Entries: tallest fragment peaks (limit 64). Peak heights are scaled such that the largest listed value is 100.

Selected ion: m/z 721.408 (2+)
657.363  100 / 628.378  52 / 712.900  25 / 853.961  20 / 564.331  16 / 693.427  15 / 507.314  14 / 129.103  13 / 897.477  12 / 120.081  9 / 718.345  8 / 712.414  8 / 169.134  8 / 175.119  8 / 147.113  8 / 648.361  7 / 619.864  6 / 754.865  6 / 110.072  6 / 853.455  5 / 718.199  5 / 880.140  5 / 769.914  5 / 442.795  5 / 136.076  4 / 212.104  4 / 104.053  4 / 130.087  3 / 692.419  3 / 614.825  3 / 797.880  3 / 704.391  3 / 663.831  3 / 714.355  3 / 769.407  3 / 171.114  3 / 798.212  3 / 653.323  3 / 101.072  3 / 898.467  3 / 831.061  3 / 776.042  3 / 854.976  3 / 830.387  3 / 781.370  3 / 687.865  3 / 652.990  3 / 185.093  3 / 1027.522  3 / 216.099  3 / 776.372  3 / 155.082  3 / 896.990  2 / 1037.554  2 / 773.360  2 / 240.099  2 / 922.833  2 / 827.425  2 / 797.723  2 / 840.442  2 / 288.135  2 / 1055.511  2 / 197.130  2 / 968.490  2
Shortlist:
- ADIEERLAQLRK (99%)
Modified residues: none | Calculated mass: 1440.8049 Da | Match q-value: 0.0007 | From protein: Plectin (Plec, Q9QXS1) | Protein positions: 2034-2045 | Species: Mus musculus | Observed mass: 1440.801 Da | Residues whose order the peaks leave open: A1-D2, I3-E4, Q9-R11
Peak identities:
147.113 y1
442.795 y7(2+)
507.314 y8(2+)
628.378 y10(2+)
714.355 b6
827.425 b7
898.467 b8
648.361 b11(2+)
129.103 y1-18
130.087 y1-17
619.864 y10-17(2+)
712.414 parent-18(2+)
712.900 parent-17(2+)
101.072 imm(Q)

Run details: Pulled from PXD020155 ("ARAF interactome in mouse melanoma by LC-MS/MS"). The biological source of the sample is Mus musculus. Sample details: strain: NRAS-mutated mouse melanoma cells; material: cultured melanoma cells; medium: HAM F-12 with 10% fetal bovine serum; extract: anti-ARAF immunoprecipitation, on-bead tryptic digest. The peptides result from digestion with trypsin. Instrument and fragmentation method: Q Exactive HF-X, HCD.